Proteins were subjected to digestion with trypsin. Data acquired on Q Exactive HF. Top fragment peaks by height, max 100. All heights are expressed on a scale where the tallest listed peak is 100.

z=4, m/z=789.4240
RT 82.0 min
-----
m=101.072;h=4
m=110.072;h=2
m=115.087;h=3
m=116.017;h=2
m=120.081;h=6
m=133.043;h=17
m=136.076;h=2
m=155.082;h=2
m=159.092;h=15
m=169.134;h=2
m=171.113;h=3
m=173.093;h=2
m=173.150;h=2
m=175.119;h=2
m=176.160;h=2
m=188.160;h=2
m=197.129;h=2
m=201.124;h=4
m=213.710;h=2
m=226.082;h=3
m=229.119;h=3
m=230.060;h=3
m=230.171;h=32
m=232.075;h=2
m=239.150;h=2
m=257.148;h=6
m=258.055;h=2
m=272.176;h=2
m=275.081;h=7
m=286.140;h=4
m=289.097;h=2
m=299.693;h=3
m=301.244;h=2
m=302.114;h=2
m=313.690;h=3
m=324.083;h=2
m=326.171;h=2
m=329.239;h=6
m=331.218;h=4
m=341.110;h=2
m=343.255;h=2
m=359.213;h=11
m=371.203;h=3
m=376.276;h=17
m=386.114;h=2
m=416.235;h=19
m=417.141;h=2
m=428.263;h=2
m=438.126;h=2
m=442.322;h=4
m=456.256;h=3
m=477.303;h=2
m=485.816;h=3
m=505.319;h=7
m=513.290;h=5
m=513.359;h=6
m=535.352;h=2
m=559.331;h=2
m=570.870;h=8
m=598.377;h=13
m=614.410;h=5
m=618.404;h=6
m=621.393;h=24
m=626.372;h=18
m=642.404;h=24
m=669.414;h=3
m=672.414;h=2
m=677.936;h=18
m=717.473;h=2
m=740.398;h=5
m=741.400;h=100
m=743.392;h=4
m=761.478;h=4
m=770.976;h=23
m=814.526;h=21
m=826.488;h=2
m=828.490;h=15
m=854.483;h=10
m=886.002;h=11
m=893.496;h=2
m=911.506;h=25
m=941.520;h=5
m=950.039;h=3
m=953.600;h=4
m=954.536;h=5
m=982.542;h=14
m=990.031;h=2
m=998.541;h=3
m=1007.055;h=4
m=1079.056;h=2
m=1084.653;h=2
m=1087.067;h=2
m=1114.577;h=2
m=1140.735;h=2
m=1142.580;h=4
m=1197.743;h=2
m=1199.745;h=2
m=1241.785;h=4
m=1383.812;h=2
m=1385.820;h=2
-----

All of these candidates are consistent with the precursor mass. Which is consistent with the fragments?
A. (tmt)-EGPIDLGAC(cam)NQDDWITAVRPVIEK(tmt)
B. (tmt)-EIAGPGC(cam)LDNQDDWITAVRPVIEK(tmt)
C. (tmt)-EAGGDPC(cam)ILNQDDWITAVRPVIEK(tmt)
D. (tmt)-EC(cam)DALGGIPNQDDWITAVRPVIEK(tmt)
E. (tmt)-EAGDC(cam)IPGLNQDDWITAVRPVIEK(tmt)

Select A ((tmt)-EGPIDLGAC(cam)NQDDWITAVRPVIEK(tmt)). b and y ions matched: 27 for A, 19 for B, 19 for C, 19 for D and 19 for E.

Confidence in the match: 0.99
Peak identities: 101.07 is immonium Q; 133.04 is immonium C(cam); 155.08 is internal-GP; 159.09 is immonium W; 169.13 is internal-PV-CO; 171.11 is internal-LG; 173.09 is internal-TA; 197.13 is internal-PV; 201.12 is internal-ID-CO; 229.12 is internal-ID; 230.17 is tag ion; 232.08 is internal-AC(cam); 275.08 is internal-C(cam)N; 286.14 is internal-DLG; 289.10 is internal-GAC(cam); 302.11 is internal-DW; 326.17 is internal-PID; 331.22 is a_1; 359.21 is b_1; 376.28 is y_1; 416.24 is b_2; 417.14 is internal-DDW; 428.26 is internal-TAVR; 477.30 is y_6-NH3^2; 485.82 is y_6^2; 505.32 is y_2; 513.29 is b_3; 535.35 is y_7^2; 570.87 is y_8^2; 598.38 is a_4; 618.40 is y_3; 621.39 is y_9^2; 626.37 is b_4; 677.94 is y_10^2; 717.47 is y_4; 741.40 is b_5; 770.98 is y_11^2; 814.53 is y_5; 826.49 is a_6; 828.49 is y_12^2; 854.48 is b_6; 886.00 is y_13^2; 893.50 is b_7-H2O; 911.51 is b_7; 941.52 is y_14-NH3^2; 950.04 is y_14^2; 953.60 is y_6-NH3; 982.54 is b_8; 998.54 is y_15-NH3^2; 1007.06 is y_15^2; 1087.07 is y_16^2; 1114.58 is a_9; 1140.74 is y_8; 1142.58 is b_9; 1241.79 is y_9